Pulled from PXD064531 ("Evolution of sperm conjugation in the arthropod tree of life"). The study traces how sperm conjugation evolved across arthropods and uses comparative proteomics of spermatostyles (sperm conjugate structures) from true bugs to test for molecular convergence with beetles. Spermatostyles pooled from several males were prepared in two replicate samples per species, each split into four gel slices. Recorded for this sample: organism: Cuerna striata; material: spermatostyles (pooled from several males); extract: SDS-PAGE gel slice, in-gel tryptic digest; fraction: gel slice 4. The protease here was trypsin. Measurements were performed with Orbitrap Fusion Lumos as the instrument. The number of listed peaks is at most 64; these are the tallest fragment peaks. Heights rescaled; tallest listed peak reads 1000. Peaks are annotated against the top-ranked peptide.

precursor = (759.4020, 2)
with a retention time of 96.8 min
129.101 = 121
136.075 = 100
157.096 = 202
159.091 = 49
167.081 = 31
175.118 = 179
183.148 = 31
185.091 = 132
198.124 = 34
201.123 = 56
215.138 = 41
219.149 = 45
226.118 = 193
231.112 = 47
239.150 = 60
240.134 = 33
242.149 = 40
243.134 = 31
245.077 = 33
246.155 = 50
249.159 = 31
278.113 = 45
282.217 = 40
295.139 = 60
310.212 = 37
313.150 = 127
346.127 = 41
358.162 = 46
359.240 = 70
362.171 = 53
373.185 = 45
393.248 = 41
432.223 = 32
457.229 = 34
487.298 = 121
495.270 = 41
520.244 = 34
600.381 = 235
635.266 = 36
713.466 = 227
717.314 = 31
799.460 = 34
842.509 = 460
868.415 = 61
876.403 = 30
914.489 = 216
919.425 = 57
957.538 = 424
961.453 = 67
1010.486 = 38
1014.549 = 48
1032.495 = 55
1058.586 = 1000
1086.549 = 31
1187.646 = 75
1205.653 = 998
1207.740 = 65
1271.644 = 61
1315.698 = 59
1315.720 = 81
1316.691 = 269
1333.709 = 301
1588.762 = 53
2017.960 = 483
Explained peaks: 175.118 = y1 +R; 246.155 = y2 +A; 359.240 = y3 +L; 487.298 = y4 +Q; 600.381 = y5 +L; 713.466 = y6 +I; 842.509 = y7 +E; 957.538 = y8 +D; 1058.586 = y9 +T; 1205.653 = y10 +F; 1333.709 = y11 +Q; 185.091 = b2 +SP; 313.150 = b3 +Q; 1187.646 = y10-H2O; 1315.698 = y11-H2O; 1316.691 = y11-NH3; 167.081 = b2-H2O; 295.139 = b3-H2O; 157.096 = a2; 198.124 = PQ-CO internal; 215.138 = EI-CO internal; 226.118 = PQ internal; 242.149 = LQ internal; 243.134 = EI internal; 245.077 = DE internal; 346.127 = TDE internal; 358.162 = DEI internal; 373.185 = PQF internal
Putative peptide: SPQFTDEILQLAR
Posterior probability: 99%
Other candidates: n/a
Elemental formula: C67H108N18O22
Mass error: +0.6 ppm
Share of listed intensity explained: 70%
Bond coverage: 11 of 12
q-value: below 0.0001
Order not shown by the fragments: S1-P2